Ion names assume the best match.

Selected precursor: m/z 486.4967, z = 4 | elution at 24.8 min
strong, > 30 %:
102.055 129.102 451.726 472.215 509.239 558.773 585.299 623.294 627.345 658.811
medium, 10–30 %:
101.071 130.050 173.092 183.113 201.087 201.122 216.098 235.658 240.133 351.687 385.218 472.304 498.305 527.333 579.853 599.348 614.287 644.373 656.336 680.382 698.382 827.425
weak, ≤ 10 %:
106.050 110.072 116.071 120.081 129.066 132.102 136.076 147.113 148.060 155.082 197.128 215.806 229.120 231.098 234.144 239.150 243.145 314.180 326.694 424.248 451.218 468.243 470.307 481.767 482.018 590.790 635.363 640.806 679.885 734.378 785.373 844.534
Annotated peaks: y6++ = 351.687; y8++ = 451.726; y9++ = 509.239; y10++ = 558.773; y11++ = 623.294; y12++ = 658.811; b3+ = 385.218; b4+ = 498.305; b5+ = 627.345; b5++ = 314.180; b6+ = 698.382; b7+ = 827.425; y11-H2O++ = 614.287; b2-NH3+ = 239.150; b2-NH3++ = 120.081; a4+ = 470.307; a5+ = 599.348; internal GA = 129.066; internal EA-CO = 173.092; internal EA = 201.087; internal EV-CO = 201.122; internal EV = 229.120; imm(Q) = 101.071; imm(E) = 102.055
Best hit: VRELEAEVDAEQRRGAD (0.99)
Modified residues: none | Calculated mass: 1941.9504 Da | Backbone bonds with an ion: 8 of 16 | Precursor neutral mass: 1941.958 Da | Residues the ladder does not order: V1-E3, A10-E11, Q12-D17

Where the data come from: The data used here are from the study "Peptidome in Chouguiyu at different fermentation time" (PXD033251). The sample was prepared from Siniperca chuatsi. Recorded for this sample: material: fermented fish (Chouguiyu); treatment: spontaneous fermentation; time: 8 days fermentation; extract: peptide extract (0.01 M HCl, ethanol deproteinised). No protease step here; the peptides were measured undigested. Measured on Q Exactive HF (HCD).